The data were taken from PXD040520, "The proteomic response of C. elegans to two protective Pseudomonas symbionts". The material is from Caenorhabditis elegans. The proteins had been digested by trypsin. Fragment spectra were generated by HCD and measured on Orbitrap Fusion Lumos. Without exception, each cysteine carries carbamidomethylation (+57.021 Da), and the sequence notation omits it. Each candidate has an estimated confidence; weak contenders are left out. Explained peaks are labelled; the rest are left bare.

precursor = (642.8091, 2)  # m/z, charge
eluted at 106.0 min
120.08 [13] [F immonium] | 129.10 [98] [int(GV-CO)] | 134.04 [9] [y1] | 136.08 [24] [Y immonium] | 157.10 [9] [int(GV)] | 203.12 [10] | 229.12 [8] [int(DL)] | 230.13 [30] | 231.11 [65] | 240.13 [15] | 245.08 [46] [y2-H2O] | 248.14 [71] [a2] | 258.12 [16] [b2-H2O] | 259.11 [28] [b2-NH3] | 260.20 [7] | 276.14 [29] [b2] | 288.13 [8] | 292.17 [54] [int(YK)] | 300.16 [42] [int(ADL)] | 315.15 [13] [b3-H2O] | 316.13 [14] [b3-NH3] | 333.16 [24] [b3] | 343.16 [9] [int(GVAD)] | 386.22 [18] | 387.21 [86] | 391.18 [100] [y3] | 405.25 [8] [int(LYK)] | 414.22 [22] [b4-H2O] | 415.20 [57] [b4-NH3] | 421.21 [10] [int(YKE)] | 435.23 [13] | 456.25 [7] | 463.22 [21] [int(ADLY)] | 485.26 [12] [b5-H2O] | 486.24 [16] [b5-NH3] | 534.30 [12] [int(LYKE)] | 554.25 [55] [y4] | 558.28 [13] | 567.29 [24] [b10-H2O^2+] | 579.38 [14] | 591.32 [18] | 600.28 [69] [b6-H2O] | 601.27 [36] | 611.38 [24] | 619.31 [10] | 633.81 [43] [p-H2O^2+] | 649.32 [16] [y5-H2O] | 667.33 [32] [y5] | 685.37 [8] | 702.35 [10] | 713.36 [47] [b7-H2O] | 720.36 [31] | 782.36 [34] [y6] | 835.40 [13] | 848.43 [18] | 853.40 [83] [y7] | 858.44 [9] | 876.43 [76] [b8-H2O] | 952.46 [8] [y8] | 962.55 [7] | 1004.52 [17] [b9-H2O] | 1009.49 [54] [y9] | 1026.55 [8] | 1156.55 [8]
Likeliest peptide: QFGVADLYKED
Confidence: 0.99
Modifications: none
Chemical formula: C58H85N13O20
Matched intensity: 73%
Cleavages seen: 8 of 10
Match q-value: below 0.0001
Species: Caenorhabditis elegans
Measured neutral mass: 1283.604 Da
Order not shown by the fragments: Q1-F2, K9-E10